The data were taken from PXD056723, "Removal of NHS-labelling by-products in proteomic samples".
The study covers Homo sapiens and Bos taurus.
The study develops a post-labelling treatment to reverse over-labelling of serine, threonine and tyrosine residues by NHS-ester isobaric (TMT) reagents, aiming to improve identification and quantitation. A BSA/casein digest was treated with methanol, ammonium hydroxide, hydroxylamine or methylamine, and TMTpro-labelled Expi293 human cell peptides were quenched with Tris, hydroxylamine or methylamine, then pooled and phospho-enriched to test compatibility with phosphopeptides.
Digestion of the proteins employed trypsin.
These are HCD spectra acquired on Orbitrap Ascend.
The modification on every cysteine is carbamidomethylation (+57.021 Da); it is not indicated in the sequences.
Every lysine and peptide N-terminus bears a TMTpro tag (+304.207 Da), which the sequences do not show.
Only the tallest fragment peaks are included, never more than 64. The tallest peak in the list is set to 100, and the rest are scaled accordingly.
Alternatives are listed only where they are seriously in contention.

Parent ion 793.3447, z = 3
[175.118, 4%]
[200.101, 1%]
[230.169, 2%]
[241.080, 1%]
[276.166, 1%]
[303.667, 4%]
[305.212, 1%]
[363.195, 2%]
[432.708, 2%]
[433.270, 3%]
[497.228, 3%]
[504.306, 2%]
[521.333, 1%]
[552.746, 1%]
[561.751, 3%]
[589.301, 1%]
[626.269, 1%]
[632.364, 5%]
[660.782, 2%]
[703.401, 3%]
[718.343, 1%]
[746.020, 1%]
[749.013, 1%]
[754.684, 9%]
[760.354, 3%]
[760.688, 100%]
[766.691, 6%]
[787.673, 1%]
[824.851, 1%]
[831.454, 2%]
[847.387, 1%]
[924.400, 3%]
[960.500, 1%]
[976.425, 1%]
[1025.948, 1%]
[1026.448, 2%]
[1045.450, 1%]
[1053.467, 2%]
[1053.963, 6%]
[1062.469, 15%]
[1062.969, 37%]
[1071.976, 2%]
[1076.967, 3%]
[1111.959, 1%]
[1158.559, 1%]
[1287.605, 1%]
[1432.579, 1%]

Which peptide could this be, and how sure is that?
QAQAQES(ph)EEEEESRSTR
Est. probability: 99%

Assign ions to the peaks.
760.69 [p-H3PO4^3], 632.36 [b3], 303.67 [y5^2], 175.12 [y1], 433.27 [b1], 497.23 [y8^2], 924.40 [y16-H3PO4^2], 703.40 [b4], 561.75 [y9^2], 504.31 [b2], 1053.47 [b16-H3PO4^2], 432.71 [y7^2], 660.78 [y11-H3PO4^2], 831.45 [b5], 363.20 [y3], 552.75 [y9-H2O^2], 200.10 [AQ internal], 718.34 [y6-NH3], 960.50 [b6], 976.43 [y8-NH3], 824.85 [y14-H3PO4^2], 1287.61 [b9-H3PO4], 1158.56 [b8-H3PO4], 787.67 [p-NH3^3], 626.27 [y10^2], 847.39 [y7-NH3], 276.17 [y2], 589.30 [y5-NH3], 305.21 [tag ion]

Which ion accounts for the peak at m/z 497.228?
Peak at m/z 497.228, assigned y8^2: the last 8 residues (EEESRSTR), charge 2+.

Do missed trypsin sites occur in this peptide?
The enzyme failed to cut after R14, giving a count of 1.